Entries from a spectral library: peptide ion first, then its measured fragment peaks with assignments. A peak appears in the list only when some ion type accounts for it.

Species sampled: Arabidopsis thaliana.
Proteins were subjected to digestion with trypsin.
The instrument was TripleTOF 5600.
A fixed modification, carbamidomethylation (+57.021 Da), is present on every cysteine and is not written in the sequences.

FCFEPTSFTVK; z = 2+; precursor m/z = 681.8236
120.081 223 imm. F
129.104 10 y1-H2O
147.113 23 y1
199.108 10 int. PT
246.178 16 y2
249.125 26 int. FT
268.128 62 int. PTS-H2O
277.118 33 int. FE
280.112 157 a2
286.139 23 int. PTS
308.106 467 b2
318.147 39 int. TSF-H2O
336.153 18 int. TSF
347.226 44 y3
433.206 23 int. PTSF
437.152 59 int. CFE
455.173 112 b3
494.291 41 y4
534.255 31 int. PTSFT
556.223 18 a4
581.328 52 y5
584.219 125 b4
608.298 51 y10++
633.328 28 int. PTSFTV
761.414 45 y7-H2O
779.430 841 y7
890.465 88 y8-H2O
908.473 263 y8
1037.530 18 y9-H2O
1055.545 999 y9
1117.477 15 b9
1215.572 31 y10
1216.526 15 b10
Estimated probability: 99%

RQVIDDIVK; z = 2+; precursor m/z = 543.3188
112.087 15 imm. R-NH3
130.087 41 y1-NH3
147.113 79 y1
200.138 11 int. QV-CO
228.132 15 int. QV
229.117 19 int. ID
246.183 71 y2
268.141 101 b2-NH3
285.168 26 b2
356.243 53 a3
359.264 33 y3
366.226 26 b3-H2O
367.209 25 b3-NH3
384.232 59 b3
469.323 19 a4
474.300 30 y4
480.294 26 b4-NH3
497.315 82 b4
595.325 78 b5-NH3
612.346 250 b5
710.349 86 b6-NH3
727.373 999 b6
823.435 15 b7-NH3
840.458 342 b7
911.535 113 a8
939.523 165 b8
Estimated probability: 99%

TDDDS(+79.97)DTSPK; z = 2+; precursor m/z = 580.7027
147.111 134 y1
189.085 193 a2
217.082 383 b2
226.155 231 y2-H2O
244.165 634 y2
314.098 78 b3-H2O
331.197 192 y3
332.108 192 b3
432.250 274 y4
531.716 288 p-H3PO4++
547.269 212 y5
571.697 231 p-H2O++
616.297 383 y6-H3PO4
631.193 78 b6-H3PO4
714.278 155 y6
731.321 711 y7-H3PO4
732.246 115 b7-H3PO4
829.297 249 y7
830.201 57 b7
846.348 999 y8-H3PO4
944.315 601 y8
961.378 332 y9-H3PO4
1059.357 365 y9
Estimated probability: 95%